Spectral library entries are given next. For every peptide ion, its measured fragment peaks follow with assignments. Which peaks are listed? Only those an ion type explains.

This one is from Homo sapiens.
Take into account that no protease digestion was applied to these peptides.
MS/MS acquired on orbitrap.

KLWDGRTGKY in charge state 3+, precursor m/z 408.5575
101.108:6.5% <a1>
136.076:100.0% <immonium Y>
159.092:21.9% <immonium W>
182.081:38.6% <y1>
224.176:2.1% <b2-H2O>
225.160:5.1% <b2-NH3>
242.186:1.9% <b2>
310.176:4.7% <y2>
341.188:6.3% <y6++>
372.198:3.1% <internal GRTG>
483.223:4.4% <y8-NH3++>
491.741:6.7% <y8++>
543.293:2.1% <b4>
548.283:2.7% <y9++>
681.366:14.4% <y6>
796.393:43.1% <y7>
914.484:7.3% <b8>
982.476:9.1% <y8>
1223.659:26.4% <prec>
ID confidence: 99%

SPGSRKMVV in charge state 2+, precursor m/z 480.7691
70.066:29.6% <immonium P>
72.081:22.4% <immonium V>
84.081:18.5% <immonium K-NH3>
101.108:1.8% <immonium K>
104.053:3.4% <immonium M>
118.086:5.0% <y1>
157.097:32.7% <a2>
185.092:13.2% <b2>
217.155:6.3% <y2>
224.103:1.6% <b3-H2O>
388.724:2.6% <y7++>
413.226:2.4% <b8-H2O++>
613.341:11.0% <b6>
726.366:11.7% <b7-H2O>
744.382:26.0% <b7>
776.444:38.8% <y7>
815.454:26.5% <a8>
843.450:27.2% <b8>
960.529:100.0% <prec>
ID confidence: 99%